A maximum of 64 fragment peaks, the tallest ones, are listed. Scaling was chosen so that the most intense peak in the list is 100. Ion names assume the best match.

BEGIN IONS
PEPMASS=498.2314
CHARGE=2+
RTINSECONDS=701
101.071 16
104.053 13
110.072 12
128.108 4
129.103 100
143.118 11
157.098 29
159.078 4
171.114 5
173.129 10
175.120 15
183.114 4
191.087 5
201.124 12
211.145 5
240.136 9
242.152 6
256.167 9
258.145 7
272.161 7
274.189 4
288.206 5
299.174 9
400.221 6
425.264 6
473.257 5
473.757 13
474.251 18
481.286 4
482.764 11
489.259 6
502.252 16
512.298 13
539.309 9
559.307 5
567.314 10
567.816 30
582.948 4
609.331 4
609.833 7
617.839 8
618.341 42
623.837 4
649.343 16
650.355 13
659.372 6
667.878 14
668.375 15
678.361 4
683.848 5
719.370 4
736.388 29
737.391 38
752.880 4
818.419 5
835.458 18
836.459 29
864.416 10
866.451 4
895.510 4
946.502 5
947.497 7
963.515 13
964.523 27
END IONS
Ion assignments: 502.25 y4+, 864.42 y7+ +SQF, 129.10 y1-H2O+, 258.15 y2-H2O+, 191.09 a2+, 101.07 immonium Q, 104.05 immonium M
Leading candidate: MSQFPEEK
Confidence: 90%
Error: +5.3 ppm
Backbone bonds with an ion: 2 of 7
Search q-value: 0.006
Probable co-eluting peptide: GVVTGIQVSHSHIR (3+, m/z 497.28): 157.10 b2+, 175.12 y1+, 256.17 b3+, 288.21 y2+, 425.26 y3+, 736.39 y6+, 835.46 y7+, 963.52 y8+

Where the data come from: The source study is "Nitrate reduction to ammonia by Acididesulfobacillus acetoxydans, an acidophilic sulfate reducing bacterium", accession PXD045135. Organism: Acididesulfobacillus acetoxydans. Conditions of this sample: strain: DSM 29876; material: cells; medium: anoxic basal medium with glycerol and yeast extract; time: mid-exponential phase; treatment: sulfate as electron acceptor (20 mM sulfate). Proteins were cut into peptides with trypsin. Instrument: Orbitrap Exploris 480; fragmentation: HCD.